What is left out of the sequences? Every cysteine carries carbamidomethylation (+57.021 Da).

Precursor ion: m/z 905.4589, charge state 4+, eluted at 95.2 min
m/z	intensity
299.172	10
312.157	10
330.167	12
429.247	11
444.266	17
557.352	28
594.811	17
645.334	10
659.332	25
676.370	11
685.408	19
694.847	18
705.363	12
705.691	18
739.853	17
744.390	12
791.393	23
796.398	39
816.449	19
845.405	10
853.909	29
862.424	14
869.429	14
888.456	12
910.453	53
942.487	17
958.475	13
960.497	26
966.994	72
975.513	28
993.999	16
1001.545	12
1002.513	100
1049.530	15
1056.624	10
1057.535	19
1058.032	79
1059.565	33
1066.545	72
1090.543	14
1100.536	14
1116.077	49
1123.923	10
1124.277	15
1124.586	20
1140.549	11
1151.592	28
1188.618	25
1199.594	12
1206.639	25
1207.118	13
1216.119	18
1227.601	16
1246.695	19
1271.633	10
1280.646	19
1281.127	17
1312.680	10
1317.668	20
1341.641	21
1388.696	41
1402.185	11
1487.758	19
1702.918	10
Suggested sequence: KMALIQMGSVEEAVQALIDLHNHDLGENHHLR
Confidence in the match: secure
Modifications: none
Molecular formula: C155H252N48O48S2
Calculated mass: 3617.8195 Da
Precursor mass error: -3.6 ppm
Share of listed intensity explained: 78%
Backbone bonds with an ion: 22 of 31
Observed mass: 3617.806 Da
Peak identities: int. AVQ = 299.172 | b4 = 444.266 | b5 = 557.352 | b11++ = 594.811 | b12++ = 659.332 | y5 = 676.370 | b6 = 685.408 | b13++ = 694.847 | y12++ = 739.853 | b14++ = 744.390 | y13++ = 796.398 | b7 = 816.449 | y7-NH3 = 845.405 | y14++ = 853.909 | y7 = 862.424 | y15++ = 910.453 | b9-H2O = 942.487 | y8-NH3 = 958.475 | b9 = 960.497 | y16++ = 966.994 | y8 = 975.513 | y17-NH3++ = 993.999 | y17++ = 1002.513 | y18-H2O++ = 1057.535 | y18-NH3++ = 1058.032 | b10 = 1059.565 | y18++ = 1066.545 | y9 = 1090.543 | y19++ = 1116.077 | y20++ = 1151.592 | b11 = 1188.618 | y21-H2O++ = 1207.118 | y21++ = 1216.119 | y10 = 1227.601 | y22-H2O++ = 1271.633 | y22++ = 1280.646 | b12 = 1317.668 | y11 = 1341.641 | b13 = 1388.696 | y25++ = 1402.185 | b14 = 1487.758

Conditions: In terms of species, the sample is from Homo sapiens. The digest was prepared with trypsin. Peptide fragmentation: HCD.